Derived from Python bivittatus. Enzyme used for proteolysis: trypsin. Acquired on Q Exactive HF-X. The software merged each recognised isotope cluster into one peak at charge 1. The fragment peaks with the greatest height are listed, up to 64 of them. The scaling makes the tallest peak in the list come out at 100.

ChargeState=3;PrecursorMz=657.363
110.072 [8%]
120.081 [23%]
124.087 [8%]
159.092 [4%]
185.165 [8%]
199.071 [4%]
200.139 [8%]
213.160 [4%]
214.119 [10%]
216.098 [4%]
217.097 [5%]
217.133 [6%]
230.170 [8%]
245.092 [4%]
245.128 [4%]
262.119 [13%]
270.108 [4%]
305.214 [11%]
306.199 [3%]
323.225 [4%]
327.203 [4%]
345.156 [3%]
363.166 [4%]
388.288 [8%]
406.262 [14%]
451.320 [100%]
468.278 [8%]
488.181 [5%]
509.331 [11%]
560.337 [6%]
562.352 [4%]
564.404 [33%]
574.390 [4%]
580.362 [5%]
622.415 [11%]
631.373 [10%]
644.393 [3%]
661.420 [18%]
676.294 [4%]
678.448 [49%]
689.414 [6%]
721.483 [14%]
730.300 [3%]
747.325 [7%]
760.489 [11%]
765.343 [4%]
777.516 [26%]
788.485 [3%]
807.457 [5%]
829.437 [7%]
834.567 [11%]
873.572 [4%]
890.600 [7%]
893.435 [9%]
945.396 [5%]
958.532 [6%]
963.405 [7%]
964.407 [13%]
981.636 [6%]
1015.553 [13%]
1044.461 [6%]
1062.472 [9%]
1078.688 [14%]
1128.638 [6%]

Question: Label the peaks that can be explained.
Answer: 451.320 [y(1)] | 564.404 [y(2)] | 678.448 [y(3)] | 777.516 [y(4)] | 890.600 [y(5)] | 689.414 [y(10)++] | 262.119 [b(2)] | 363.166 [b(3)] | 765.343 [b(7)] | 661.420 [y(3)-NH3] | 760.489 [y(4)-NH3] | 873.572 [y(5)-NH3] | 245.092 [b(2)-NH3] | 345.156 [b(3)-H2O] | 676.294 [b(6)-H2O] | 747.325 [b(7)-H2O] | 963.405 [b(9)-H2O] | 1062.472 [b(10)-H2O] | 185.165 [int VI-CO] | 213.160 [int VI] | 214.119 [int VN] | 216.098 [int NT] | 327.203 [int IVN] | 120.081 [imm. F] | 305.214 [intact tag]

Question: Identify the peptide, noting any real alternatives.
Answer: FNTETTAESVIVNLK(+304.21)
Reliability: near certain, 99%